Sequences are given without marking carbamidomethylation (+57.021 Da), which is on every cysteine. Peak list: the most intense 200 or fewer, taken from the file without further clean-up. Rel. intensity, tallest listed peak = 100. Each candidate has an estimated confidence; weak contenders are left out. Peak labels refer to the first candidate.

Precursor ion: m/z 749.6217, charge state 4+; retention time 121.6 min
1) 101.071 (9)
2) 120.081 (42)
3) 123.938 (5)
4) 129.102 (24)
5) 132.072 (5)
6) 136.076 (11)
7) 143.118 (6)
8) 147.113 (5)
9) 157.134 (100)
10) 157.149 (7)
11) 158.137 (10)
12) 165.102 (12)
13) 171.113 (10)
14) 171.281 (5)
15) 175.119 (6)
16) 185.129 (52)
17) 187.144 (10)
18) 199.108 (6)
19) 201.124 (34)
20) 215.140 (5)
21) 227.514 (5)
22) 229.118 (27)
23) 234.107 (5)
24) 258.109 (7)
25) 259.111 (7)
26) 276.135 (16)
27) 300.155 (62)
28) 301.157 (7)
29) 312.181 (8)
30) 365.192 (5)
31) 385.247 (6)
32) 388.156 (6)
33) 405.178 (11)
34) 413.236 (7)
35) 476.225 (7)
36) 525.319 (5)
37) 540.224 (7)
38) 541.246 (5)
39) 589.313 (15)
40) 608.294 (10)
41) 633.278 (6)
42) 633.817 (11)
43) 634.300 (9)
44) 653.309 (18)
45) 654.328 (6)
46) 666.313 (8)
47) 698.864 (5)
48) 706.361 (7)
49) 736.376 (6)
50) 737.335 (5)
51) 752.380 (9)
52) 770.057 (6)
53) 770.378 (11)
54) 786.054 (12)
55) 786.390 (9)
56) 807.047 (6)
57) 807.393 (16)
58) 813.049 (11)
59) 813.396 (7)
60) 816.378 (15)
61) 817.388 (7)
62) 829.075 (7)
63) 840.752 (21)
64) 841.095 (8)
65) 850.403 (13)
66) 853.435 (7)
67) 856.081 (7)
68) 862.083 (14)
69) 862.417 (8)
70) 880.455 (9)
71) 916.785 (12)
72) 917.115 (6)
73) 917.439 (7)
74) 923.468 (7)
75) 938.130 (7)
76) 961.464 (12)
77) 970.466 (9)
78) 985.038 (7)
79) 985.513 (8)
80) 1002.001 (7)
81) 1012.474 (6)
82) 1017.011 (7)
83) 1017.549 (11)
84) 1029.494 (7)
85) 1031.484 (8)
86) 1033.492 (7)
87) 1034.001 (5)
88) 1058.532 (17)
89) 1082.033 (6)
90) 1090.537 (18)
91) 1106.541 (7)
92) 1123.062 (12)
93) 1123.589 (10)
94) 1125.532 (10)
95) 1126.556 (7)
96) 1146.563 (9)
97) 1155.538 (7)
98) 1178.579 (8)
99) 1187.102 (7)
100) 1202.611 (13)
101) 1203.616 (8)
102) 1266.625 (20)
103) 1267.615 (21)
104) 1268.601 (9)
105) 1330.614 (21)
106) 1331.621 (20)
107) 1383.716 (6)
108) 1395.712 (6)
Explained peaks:
175.119,y1
540.224,y4
653.309,y5
816.378,y6
1031.484,y8
1330.614,y11
608.294,y15(3+)
1033.492,y17(2+)
185.129,b2
300.155,b3
413.236,b4
1058.532,b9
1090.537,b19(2+)
476.225,y4-CH4SO
589.313,y5-CH4SO
752.380,y6-CH4SO
923.468,b16-H2O(2+)
1082.033,b19-NH3(2+)
157.134,a2
365.192,HNI internal
405.178,FQE internal
101.071,imm Q
120.081,imm F
136.076,imm Y
158.137,a2+i
301.157,b3+i
817.388,y6+i
1034.001,y17(2+)+i
1331.621,y11+i
Call: ALDLFQEIQDHNIKPTTNTYIM[Oxidation]M[Oxidation]AR
Assignment confidence: 99%
Modifications: oxidation on M22 and oxidation on M23 | Precursor mass error: -0.1 ppm | Share of listed intensity explained: 41% | Cleavages seen: 12 of 24 | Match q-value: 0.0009 | Protein match: Mitochondrial 15S rRNA processing factor CCM1 (CCM1, P48237) | Position in protein: 376-400 | Species: Saccharomyces cerevisiae | Residues whose order the peaks leave open: A1-L2, F5-I8, H11-K14, P15-T17, N18-T19, M22-A24

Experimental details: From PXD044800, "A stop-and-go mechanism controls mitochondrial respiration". Sample source (organism): Saccharomyces cerevisiae. Proteins were digested with trypsin. Spectra from Orbitrap Exploris 480.